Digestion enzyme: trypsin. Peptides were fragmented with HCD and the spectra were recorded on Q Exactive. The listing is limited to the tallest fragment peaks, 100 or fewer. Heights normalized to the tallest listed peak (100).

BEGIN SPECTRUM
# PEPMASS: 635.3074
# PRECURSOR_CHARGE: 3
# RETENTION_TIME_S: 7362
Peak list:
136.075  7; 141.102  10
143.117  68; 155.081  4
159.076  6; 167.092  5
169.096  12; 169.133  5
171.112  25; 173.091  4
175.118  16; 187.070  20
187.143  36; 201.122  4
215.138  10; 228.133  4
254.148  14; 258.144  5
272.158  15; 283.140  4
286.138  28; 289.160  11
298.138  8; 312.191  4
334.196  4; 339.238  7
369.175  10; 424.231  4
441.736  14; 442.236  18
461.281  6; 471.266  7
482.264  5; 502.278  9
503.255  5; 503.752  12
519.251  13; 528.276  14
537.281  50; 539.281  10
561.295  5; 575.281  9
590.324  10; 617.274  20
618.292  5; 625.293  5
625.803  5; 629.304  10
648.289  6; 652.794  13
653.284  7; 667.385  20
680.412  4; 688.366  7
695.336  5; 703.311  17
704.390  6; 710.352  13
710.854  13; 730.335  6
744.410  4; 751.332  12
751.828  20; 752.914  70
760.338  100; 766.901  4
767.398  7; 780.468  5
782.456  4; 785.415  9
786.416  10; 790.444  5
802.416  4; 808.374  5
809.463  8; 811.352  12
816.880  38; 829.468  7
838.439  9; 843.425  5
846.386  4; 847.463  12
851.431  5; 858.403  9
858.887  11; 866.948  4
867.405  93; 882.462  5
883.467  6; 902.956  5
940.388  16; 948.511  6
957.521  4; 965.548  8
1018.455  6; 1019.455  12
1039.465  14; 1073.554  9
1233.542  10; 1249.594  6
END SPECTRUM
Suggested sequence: GITINTAH(cam)VEYETENR (90%)
Chemical formula: C80H126N24O30
Calculated mass: 1902.9072 Da
Precursor error: -3.6 ppm
Intensity explained: 50%
Stretches of unproven order: G1-I2, T13-E14
Annotation: 175.118 [y1]; 289.160 [y2]; 519.251 [y4]; 648.289 [y5]; 811.352 [y6]; 940.388 [y7]; 1039.465 [y8]; 1233.542 [y9]; 617.274 [y9(2+)]; 652.794 [y10(2+)]; 703.311 [y11(2+)]; 760.338 [y12(2+)]; 816.880 [y13(2+)]; 867.405 [y14(2+)]; 171.112 [b2]; 272.158 [b3]; 808.374 [b14(2+)]; 751.332 [y12-18(2+)]; 751.828 [y12-17(2+)]; 858.403 [y14-18(2+)]; 858.887 [y14-17(2+)]; 254.148 [b3-18]; 482.264 [b5-17]; 143.117 [a2]; 629.304 [parent-18(3+)]; 155.081 [int TA-18]; 173.091 [int TA]; 187.143 [int IT-28]; 215.138 [int IT]; 228.133 [int IN]; 136.075 [imm Y]